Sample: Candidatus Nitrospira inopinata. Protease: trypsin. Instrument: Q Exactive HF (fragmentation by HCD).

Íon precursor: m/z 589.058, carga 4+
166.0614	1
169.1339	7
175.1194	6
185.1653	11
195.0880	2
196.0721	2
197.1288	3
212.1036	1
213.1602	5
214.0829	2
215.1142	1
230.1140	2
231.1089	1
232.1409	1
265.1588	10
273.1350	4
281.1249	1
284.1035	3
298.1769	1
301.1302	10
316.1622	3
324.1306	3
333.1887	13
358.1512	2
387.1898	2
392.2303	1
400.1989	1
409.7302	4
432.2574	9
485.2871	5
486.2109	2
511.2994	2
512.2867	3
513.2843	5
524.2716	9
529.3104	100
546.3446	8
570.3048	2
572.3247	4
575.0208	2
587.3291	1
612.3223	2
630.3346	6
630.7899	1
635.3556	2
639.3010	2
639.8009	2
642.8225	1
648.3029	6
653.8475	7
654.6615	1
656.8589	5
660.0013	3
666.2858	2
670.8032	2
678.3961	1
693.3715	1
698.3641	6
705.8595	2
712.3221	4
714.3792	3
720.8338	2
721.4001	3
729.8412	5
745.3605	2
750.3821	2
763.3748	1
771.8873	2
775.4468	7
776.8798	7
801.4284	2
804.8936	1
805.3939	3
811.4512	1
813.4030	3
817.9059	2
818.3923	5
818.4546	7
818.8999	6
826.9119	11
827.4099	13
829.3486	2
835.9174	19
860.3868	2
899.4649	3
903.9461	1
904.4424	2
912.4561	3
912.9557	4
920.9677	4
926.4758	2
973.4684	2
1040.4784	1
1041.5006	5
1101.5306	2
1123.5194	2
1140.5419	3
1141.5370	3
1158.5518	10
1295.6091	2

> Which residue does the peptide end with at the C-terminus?
Arginine (R)

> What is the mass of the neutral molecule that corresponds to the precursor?
Neutral mass: 2352.203 Da; formula: (m/z − 1.00728) × 4.

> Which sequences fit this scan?
* LVYHGQLDDSRPGNTK[Carbamyl]PVTGR | 0.90

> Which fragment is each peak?
169.1339: internal-PV-CO
175.1194: y1
185.1653: a2
195.0880: internal-HG
197.1288: internal-PV
213.1602: b2
215.1142: y2-NH3
232.1409: y2
265.1588: y5++
273.1350: internal-YH-CO
298.1769: internal-PVT
301.1302: internal-YH
316.1622: y3-NH3
333.1887: y3
358.1512: internal-YHG
392.2303: y7-H2O++
400.1989: internal-VYH
432.2574: y4
485.2871: a4
486.2109: internal-YHGQ
511.2994: y5-H2O
512.2867: y5-NH3
513.2843: b4
529.3104: y5
570.3048: b5
642.8225: b11++
656.8589: y12++
660.0013: y18+++
698.3641: b6
705.8595: y13-NH3++
714.3792: y13++
763.3748: y14-NH3++
771.8873: y14++
776.8798: b14++
811.4512: b7
818.3923: b15-H2O++
818.8999: b15-H2O++ iso1
827.4099: b15++
903.9461: b16-H2O++
904.4424: b16-NH3++
912.4561: y17-NH3++
912.9557: b16++
920.9677: y17++
926.4758: b8
1041.5006: b9

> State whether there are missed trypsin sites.
No site was missed.

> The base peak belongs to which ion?
The ion at m/z 529.3104 is y5, corresponding to the last 5 residues (PVTGR), charge 1+.

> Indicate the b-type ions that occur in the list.
b2, b4, b5, b6, b7, b8, b9, b11, b14, b15 and b16.